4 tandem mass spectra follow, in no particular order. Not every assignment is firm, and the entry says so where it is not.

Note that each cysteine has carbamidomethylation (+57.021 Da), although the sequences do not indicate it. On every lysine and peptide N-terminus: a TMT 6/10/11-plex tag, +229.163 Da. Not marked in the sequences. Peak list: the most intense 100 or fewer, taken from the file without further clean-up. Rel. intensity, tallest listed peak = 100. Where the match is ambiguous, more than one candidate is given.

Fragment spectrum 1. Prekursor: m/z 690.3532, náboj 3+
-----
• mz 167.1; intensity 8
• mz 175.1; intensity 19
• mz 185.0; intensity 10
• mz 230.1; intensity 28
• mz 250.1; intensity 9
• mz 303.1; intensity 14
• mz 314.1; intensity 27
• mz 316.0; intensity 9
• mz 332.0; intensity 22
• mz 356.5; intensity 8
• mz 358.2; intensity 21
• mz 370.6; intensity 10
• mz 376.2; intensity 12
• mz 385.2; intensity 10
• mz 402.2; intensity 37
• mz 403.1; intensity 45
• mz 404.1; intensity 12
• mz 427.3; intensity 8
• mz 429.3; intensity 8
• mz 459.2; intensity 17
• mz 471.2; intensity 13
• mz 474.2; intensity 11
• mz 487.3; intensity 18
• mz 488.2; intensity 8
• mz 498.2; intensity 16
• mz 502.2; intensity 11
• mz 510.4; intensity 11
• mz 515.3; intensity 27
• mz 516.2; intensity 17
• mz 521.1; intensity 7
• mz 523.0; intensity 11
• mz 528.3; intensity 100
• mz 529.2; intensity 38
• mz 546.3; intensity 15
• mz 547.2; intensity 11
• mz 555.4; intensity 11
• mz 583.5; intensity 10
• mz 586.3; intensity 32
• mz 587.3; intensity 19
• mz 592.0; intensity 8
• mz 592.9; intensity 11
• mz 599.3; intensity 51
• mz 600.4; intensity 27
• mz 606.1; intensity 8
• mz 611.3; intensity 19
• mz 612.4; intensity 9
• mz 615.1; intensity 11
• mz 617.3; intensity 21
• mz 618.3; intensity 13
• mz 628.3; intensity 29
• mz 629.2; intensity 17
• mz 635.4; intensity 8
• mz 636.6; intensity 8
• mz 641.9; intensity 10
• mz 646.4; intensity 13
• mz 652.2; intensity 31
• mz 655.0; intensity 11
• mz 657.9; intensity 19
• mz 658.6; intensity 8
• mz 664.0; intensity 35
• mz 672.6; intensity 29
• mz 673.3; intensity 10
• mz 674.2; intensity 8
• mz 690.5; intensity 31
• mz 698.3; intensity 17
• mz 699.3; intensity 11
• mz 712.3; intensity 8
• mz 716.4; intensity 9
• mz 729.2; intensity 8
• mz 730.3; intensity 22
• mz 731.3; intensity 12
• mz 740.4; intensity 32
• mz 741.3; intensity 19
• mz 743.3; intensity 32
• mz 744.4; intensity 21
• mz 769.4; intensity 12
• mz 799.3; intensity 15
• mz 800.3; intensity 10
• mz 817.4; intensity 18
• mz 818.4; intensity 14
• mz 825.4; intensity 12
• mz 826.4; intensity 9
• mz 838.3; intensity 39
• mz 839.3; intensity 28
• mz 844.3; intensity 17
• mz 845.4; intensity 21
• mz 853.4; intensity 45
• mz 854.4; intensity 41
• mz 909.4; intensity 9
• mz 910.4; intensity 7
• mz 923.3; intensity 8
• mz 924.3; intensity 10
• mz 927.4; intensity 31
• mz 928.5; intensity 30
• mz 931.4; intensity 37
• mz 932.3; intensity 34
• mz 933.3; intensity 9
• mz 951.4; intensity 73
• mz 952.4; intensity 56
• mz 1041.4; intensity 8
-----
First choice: QIDSGSNLT(+79.97)TDLIVQR
P(correct): 0.60
Other contenders: QIDSGSNLTT(+79.97)DLIVQR (confidence 0.30); QIDSGS(+79.97)NLTTDLIVQR (confidence 0.05)
Localization is not certain.
Peak labels (best match): 175.1 y(1), 303.1 y(2), 358.2 b(1), 385.2 y(3)-NH3, 402.2 y(3), 471.2 b(2), 498.2 y(4)-NH3, 515.3 y(4), 521.1 y(9)-H3PO4++, 523.0 b(8)++, 586.3 b(3), 611.3 y(5)-NH3, 612.4 y(5)-NH3 13C, 628.3 y(5), 657.9 precursor-H3PO4+++, 664.0 b(10)++, 730.3 b(5), 731.3 b(5) 13C, 743.3 y(6), 799.3 b(6)-H2O, 817.4 b(6), 844.3 y(7), 931.4 b(7)

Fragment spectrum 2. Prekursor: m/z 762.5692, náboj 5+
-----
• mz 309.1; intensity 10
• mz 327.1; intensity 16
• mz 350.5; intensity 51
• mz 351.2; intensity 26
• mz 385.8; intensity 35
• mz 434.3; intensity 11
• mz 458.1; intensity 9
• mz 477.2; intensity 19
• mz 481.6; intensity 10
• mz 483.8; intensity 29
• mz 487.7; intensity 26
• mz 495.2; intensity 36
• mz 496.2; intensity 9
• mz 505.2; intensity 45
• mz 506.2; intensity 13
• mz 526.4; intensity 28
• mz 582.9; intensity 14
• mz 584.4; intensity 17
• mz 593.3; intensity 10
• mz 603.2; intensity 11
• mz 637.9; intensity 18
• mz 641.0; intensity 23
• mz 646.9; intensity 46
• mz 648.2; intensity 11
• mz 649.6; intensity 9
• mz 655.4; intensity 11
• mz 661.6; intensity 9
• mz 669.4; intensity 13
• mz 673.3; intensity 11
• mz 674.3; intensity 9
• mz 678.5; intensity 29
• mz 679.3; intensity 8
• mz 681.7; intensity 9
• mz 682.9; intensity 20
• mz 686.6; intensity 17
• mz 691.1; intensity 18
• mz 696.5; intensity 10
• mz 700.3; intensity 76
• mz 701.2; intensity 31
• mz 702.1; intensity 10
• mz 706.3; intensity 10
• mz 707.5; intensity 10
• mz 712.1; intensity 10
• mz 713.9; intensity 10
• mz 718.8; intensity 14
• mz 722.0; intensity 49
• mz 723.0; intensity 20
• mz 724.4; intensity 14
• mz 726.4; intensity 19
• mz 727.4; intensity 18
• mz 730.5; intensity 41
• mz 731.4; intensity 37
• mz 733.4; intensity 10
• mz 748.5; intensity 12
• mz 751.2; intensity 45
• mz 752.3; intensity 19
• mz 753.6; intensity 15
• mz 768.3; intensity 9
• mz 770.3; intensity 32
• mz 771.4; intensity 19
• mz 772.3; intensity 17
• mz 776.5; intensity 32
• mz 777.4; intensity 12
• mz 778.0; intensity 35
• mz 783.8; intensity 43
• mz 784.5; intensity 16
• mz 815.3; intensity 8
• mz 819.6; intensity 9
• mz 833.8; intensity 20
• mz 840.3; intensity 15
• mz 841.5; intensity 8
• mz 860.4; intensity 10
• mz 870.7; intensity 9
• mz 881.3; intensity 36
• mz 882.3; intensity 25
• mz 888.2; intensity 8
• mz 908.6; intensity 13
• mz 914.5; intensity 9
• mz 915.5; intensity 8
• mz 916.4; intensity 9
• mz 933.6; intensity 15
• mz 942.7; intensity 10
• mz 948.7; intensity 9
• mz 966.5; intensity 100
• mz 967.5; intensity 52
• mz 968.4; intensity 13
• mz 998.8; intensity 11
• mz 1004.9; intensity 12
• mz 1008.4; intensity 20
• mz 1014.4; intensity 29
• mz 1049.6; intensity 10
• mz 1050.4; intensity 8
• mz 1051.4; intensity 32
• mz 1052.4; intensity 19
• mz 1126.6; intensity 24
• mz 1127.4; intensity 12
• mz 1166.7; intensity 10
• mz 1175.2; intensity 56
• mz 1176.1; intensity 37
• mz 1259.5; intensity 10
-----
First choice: GAM(+15.99)PPAPVPAGTPAPPGPATM(+15.99)M(+15.99)PDGTLGLT(+79.97)PPTTER
P(correct): 0.95
Peak labels: 477.2 a(3) or y(9)-H3PO4++, 505.2 b(3), 506.2 y(4), 526.4 y(9)++, 603.2 y(5), 700.3 y(6), 701.2 y(6) 13C, 770.3 b(6), 771.4 b(6) 13C, 881.3 y(7), 882.3 y(7) 13C, 966.5 b(8), 967.5 b(8) 13C, 1049.6 y(19)++, 1051.4 y(9), 1052.4 y(9) 13C, 1126.6 y(21)++, 1175.2 y(22)++

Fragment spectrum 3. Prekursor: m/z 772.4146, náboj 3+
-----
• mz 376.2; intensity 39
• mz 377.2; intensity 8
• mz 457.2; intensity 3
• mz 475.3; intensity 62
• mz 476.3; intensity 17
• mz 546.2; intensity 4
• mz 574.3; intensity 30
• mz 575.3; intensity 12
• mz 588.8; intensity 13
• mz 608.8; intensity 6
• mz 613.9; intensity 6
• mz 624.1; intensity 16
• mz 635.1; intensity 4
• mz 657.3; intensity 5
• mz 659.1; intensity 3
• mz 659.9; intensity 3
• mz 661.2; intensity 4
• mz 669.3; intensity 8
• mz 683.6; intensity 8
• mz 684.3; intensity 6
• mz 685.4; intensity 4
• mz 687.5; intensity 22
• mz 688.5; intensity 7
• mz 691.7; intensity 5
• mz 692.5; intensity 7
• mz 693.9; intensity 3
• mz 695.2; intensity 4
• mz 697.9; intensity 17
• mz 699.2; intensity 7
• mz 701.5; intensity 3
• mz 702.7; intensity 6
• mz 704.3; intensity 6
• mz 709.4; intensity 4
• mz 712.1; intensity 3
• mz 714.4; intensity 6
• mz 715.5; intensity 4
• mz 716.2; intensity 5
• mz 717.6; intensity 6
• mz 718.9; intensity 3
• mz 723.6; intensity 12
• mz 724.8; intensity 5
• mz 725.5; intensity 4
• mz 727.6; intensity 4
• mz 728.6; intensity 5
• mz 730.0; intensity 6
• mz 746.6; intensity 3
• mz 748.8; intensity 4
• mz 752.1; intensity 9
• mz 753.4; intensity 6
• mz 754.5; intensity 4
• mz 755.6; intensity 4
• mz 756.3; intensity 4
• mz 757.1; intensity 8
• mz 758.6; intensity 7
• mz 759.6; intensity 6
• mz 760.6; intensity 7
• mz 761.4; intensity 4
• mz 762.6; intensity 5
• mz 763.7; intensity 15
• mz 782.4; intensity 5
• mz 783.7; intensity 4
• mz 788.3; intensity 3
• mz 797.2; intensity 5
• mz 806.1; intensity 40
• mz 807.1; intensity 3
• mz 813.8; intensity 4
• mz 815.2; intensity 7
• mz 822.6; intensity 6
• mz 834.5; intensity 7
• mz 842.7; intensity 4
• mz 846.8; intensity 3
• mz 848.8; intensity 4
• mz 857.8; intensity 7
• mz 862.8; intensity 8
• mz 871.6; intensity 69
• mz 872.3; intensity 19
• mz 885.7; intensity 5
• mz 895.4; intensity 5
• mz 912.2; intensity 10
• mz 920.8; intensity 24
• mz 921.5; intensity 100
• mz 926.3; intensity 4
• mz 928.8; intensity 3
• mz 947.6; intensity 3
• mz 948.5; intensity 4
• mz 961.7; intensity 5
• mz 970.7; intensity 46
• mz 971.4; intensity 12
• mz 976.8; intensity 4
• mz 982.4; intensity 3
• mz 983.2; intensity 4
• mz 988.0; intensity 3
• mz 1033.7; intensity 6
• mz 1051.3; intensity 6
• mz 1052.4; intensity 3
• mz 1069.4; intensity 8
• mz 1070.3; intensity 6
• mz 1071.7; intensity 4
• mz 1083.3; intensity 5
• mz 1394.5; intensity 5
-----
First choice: LGS(+79.97)AEQSSPDLSFLVVK
P(correct): 0.90
Peak labels: 376.2 y(1), 377.2 y(1) 13C, 475.3 y(2), 476.3 y(2) 13C, 574.3 y(3), 624.1 y(9)++, 669.3 b(5)-H3PO4, 687.5 y(4), 688.5 y(4) 13C, 697.9 b(11)++, 806.1 b(13)-H2O++, 834.5 y(5), 862.8 b(14)-H2O++ or b(14)-NH3++, 871.6 b(14)++, 872.3 b(15)-H3PO4++, 895.4 b(6), 920.8 b(15)++, 921.5 y(6), 970.7 b(16)++, 971.4 b(8)-H3PO4, 982.4 b(7), 1069.4 b(8), 1070.3 b(8) 13C

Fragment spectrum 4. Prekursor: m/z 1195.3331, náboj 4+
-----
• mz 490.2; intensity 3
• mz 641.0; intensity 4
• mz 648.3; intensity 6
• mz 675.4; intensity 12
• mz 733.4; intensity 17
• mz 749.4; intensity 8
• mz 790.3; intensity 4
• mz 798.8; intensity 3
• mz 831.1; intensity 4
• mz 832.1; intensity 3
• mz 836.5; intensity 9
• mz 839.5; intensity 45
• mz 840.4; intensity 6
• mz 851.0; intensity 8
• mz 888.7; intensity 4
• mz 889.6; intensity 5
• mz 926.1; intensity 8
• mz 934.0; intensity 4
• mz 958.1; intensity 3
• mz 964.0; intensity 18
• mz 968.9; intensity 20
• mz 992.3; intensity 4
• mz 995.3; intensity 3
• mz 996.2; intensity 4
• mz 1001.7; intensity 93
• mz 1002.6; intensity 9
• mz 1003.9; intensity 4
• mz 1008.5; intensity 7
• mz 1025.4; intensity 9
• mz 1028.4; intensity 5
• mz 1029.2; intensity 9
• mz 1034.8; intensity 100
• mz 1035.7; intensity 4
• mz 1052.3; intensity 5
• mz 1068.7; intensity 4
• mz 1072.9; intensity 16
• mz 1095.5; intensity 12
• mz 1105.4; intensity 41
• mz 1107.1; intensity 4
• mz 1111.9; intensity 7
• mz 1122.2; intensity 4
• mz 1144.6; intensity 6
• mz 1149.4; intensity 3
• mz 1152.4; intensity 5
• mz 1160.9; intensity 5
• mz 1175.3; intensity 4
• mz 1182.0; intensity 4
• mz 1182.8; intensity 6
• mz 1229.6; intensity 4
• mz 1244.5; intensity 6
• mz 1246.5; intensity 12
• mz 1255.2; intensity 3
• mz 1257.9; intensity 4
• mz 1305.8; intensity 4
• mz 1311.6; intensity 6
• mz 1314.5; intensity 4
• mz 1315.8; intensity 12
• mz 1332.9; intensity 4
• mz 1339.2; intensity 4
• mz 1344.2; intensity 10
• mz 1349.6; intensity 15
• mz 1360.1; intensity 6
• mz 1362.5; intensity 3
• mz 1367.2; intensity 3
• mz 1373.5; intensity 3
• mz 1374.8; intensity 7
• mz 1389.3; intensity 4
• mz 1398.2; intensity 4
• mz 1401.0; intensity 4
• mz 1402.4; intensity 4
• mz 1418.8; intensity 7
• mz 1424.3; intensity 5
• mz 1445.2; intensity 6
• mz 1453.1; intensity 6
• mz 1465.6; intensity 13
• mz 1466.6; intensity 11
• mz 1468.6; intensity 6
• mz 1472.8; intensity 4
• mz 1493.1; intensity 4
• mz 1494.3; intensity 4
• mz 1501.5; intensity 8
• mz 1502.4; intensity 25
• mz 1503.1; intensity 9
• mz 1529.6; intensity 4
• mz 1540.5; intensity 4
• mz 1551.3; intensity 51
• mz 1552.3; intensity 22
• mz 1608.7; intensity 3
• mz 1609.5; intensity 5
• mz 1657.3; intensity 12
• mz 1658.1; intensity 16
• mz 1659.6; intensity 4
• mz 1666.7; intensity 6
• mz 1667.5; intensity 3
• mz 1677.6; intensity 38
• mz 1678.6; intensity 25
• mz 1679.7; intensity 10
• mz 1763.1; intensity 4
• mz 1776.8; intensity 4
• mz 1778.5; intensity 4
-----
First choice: LDRPAGGPSAES(+79.97)PRPSSAYNGDLNGLLVPDPLCSGDSTSANK
P(correct): 0.90
Peak labels: 490.2 y(2), 648.3 y(4), 675.4 b(12)-H3PO4++, 733.4 y(12)++, 749.4 y(5), 836.5 y(6), 839.5 b(6), 840.4 b(6) 13C, 926.1 b(25)+++, 964.0 b(26)+++, 968.9 b(27)-H3PO4+++, 1008.5 y(8), 1034.8 b(28)+++, 1072.9 b(30)-H3PO4+++ or y(29)-H2O+++, 1095.5 y(9), 1246.5 b(22)++, 1344.2 b(37)+++, 1349.6 b(12)-H3PO4, 1445.2 b(26)++, 1465.6 y(12), 1466.6 y(12) 13C, 1501.5 b(27)++, 1502.4 b(28)-H3PO4++, 1551.3 b(28)++, 1677.6 y(14), 1678.6 y(14) 13C, 1776.8 y(15)

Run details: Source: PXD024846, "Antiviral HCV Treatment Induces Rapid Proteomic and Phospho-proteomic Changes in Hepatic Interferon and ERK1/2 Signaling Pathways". The sample originates from Homo sapiens. Acquired on Orbitrap Fusion. Fragment tolerance: 0.5 m/z.